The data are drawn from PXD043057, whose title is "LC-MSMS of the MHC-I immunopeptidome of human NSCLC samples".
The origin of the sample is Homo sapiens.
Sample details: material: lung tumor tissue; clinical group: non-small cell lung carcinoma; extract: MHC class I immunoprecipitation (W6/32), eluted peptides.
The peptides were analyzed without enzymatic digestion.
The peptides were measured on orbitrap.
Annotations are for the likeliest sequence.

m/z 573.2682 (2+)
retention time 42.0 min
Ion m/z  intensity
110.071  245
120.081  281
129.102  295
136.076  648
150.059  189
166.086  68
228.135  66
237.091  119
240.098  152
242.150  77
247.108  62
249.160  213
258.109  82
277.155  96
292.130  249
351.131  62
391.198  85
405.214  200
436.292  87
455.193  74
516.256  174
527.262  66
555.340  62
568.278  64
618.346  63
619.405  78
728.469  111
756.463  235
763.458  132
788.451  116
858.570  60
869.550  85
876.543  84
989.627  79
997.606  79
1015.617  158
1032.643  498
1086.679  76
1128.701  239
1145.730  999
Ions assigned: y1 at 150.059 | y2 at 237.091 | y3 at 351.131 | b2 at 277.155 | b3 at 405.214 | b4 at 568.278 | a2 at 249.160 | int QYV at 391.198 | int YQY at 455.193 | Imm-Y at 136.076
Rank 1: IYQYVQNSM (0.99)
Modifications: none; Chemical formula: C51H76N12O16S; Calculated mass: 1144.5223 Da; Backbone bonds with an ion: 6 of 8; Protein match: Rho GTPase-activating protein 7 (DLC1, Q96QB1); Location: 1411-1419; Residues whose order the peaks leave open: I1-Y2, V5-Q6